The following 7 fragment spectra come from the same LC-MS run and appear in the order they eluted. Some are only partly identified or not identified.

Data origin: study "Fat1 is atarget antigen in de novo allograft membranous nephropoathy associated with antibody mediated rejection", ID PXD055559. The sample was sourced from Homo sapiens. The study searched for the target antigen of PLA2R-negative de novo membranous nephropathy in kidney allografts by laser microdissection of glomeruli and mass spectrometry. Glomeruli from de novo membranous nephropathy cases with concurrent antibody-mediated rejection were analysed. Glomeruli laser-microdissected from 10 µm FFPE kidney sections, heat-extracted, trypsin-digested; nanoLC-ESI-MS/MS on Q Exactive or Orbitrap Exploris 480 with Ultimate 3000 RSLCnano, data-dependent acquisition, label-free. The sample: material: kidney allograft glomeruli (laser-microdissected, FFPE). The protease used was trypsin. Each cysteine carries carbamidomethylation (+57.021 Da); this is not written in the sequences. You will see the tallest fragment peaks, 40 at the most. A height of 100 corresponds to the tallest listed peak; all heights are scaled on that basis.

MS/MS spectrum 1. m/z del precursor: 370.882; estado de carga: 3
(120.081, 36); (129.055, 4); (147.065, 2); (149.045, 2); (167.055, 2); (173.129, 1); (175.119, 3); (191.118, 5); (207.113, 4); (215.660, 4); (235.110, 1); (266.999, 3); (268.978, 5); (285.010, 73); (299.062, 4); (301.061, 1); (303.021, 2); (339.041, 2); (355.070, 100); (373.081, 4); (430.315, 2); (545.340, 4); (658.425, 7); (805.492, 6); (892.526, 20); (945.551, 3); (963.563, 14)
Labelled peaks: 120.08 is immonium F, 892.53 is y(7), 963.56 is y(8), 658.43 is y(5), 805.49 is y(6), 191.12 is a(2), 215.66 is y(3)++, 545.34 is y(4), 945.55 is y(8)-H2O, 175.12 is y(1), 430.32 is y(3)
Proposed peptide: FASFIDK(+28.03)VR - 0.90
Chemical formula: C53H83N13O13; Calculated mass: 1109.6233 Da; Precursor neutral mass: 1109.624 Da; Order not shown by the fragments: K7-V8

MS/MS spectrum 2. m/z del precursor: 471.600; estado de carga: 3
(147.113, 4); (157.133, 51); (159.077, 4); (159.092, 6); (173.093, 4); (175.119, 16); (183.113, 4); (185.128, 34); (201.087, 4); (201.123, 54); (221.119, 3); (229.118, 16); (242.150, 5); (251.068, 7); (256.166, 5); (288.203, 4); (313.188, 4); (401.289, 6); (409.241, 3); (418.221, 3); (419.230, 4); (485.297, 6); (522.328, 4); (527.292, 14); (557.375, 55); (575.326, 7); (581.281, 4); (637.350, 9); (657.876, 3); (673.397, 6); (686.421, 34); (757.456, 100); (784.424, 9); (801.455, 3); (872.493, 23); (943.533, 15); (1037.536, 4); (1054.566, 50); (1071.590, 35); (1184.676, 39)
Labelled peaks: 201.12 is a(2), 1054.57 is y(9)-NH3, 1184.68 is y(10), 1071.59 is y(9), 872.49 is y(7), 229.12 is b(2), 175.12 is y(1), 943.53 is y(8), 527.29 is y(9)-H2O++, 784.42 is y(6)-NH3, 673.40 is y(5), 242.15 is internal LQ, 313.19 is internal LQA, 801.46 is y(6)
Proposed peptide: DLLQAAQDK(+14.02)LQR - 0.75; DLLQAAQD(+14.02)KLQR - 0.10
The site of the modification is ambiguous.
Precursor neutral mass: 1411.778 Da

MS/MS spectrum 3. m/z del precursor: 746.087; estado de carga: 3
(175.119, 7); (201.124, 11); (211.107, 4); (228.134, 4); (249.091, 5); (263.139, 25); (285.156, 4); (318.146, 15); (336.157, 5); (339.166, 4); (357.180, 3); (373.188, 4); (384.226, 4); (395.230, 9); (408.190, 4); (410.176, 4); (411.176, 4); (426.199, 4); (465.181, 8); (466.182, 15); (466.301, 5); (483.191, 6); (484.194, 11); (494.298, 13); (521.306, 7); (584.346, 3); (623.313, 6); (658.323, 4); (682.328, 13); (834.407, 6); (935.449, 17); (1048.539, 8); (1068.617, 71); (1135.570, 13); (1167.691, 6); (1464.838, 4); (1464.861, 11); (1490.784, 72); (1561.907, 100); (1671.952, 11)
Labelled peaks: 1561.91 is y(15), 1068.62 is y(10), 494.30 is internal PPTVV, 1464.86 is y(14), 201.12 is internal TV, 1671.95 is y(16)-H2O, 395.23 is internal PPTV, 175.12 is y(1), 1167.69 is y(11), 228.13 is internal IN, 384.23 is b(4), 658.32 is b(6)-NH3, 285.16 is internal GIN, 584.35 is y(11)++, 357.18 is internal GDLA
Proposed peptide: VGINYQPPTVVPGGDLAK(+28.03)VQR - 0.35
Precursor neutral mass: 2235.239 Da

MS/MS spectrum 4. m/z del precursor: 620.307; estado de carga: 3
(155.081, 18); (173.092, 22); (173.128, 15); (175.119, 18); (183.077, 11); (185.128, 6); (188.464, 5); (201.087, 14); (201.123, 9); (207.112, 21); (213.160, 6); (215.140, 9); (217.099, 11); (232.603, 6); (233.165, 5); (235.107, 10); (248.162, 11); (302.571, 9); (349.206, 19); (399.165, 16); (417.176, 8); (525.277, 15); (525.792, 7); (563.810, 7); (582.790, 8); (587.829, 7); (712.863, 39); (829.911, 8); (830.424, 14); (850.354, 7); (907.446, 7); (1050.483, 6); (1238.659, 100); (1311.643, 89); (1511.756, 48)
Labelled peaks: 1311.64 is y(12), 1511.76 is y(14), 712.86 is y(13)++, 173.09 is a(2), 207.11 is internal FS-CO, 349.21 is y(3), 173.13 is internal SL-CO, 525.28 is y(10)++, 201.09 is b(2), 183.08 is b(2)-H2O, 248.16 is y(2), 217.10 is internal FS-H2O, 235.11 is internal FS, 215.14 is internal TI, 201.12 is internal SL, 829.91 is y(15)++, 582.79 is y(11)++, 417.18 is b(4)-H2O, 907.45 is y(9), 1050.48 is b(9)-NH3
Proposed peptide: EAFSLFDK(+14.02)DGDGTITTK - 0.80
Precursor neutral mass: 1857.899 Da

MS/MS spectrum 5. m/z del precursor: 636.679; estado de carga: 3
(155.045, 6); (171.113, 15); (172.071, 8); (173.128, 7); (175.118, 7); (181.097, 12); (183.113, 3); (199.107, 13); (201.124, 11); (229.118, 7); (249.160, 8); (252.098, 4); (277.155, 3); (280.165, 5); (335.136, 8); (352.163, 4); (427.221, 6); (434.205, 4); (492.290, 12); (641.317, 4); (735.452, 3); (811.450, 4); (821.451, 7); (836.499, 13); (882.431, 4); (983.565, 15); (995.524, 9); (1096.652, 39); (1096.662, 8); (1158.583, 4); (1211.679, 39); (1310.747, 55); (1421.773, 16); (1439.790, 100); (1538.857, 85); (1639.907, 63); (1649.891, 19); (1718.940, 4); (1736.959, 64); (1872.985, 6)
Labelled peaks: 1439.79 is y(12), 1538.86 is y(13), 1736.96 is y(15), 1639.91 is y(14), 1310.75 is y(11), 1096.65 is y(9), 1211.68 is y(10), 1421.77 is y(12)-H2O, 171.11 is internal GL, 983.57 is y(8), 836.50 is y(7), 199.11 is internal PT, 492.29 is y(4), 181.10 is internal PT-H2O, 201.12 is internal TV, 172.07 is b(2), 229.12 is internal VE, 175.12 is y(1), 173.13 is internal TV-CO, 155.05 is b(2)-NH3, 427.22 is internal PTVE, 811.45 is y(14)-H2O++, 641.32 is internal PTVEVD, 252.10 is b(3)-NH3, 1718.94 is y(15)-H2O, 352.16 is b(4)-H2O, 735.45 is y(6), 183.11 is internal TV-H2O
Proposed peptide: GNPTVEVDLFTSK(+28.03)GLFR - 0.85
Chemical formula: C87H138N22O26; Calculated mass: 1907.0153 Da; Precursor neutral mass: 1907.015 Da; Order not shown by the fragments: G1-N2, S12-K13, G14-F16

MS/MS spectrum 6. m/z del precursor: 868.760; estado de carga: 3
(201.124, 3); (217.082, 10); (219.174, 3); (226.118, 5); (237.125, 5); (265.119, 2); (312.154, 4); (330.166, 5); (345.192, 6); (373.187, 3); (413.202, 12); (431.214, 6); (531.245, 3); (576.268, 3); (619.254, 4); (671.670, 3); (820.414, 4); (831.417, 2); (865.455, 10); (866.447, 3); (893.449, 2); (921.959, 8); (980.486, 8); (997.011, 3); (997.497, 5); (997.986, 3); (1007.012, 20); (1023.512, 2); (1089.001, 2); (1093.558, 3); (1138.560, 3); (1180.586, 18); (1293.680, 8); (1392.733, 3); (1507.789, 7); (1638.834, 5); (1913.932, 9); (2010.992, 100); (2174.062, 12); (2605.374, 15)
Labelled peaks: 2010.99 is y(18), 1180.59 is y(10), 413.20 is b(4)-H2O, 2174.06 is y(19), 217.08 is b(2), 865.46 is y(7), 1913.93 is y(17), 1293.68 is y(11), 921.96 is y(16)++, 980.49 is y(8), 1507.79 is y(13), 431.21 is b(4), 997.50 is y(18)-NH3++, 237.13 is internal TY-CO, 226.12 is internal PAG, 330.17 is b(3), 1638.83 is y(14), 312.15 is b(3)-H2O, 619.25 is internal PAGFMD, 373.19 is internal PAGF, 201.12 is internal IS, 1093.56 is y(9), 1392.73 is y(12), 576.27 is b(5)-H2O, 997.01 is y(18)-H2O++, 893.45 is y(15)++, 265.12 is internal TY
Proposed peptide: TDITYPAGFMDVISIDK(+14.02)TGENFR - 0.65; TDITYPAGFMDVISIDKTGE(+14.02)NFR - 0.15
The site of the modification is ambiguous.
Precursor neutral mass: 2603.258 Da

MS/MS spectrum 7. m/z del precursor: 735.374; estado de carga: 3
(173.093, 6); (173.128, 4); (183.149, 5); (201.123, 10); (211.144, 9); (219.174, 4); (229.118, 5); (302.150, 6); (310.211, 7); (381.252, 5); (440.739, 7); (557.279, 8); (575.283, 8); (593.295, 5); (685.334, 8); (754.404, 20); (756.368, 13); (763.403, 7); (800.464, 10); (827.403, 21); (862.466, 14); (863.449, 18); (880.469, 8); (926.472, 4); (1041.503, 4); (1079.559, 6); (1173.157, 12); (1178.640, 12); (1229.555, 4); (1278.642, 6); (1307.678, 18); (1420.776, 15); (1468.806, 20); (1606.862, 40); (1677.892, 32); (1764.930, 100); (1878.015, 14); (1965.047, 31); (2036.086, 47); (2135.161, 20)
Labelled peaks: none
Proposed peptide: unknown
Precursor neutral mass: 2203.100 Da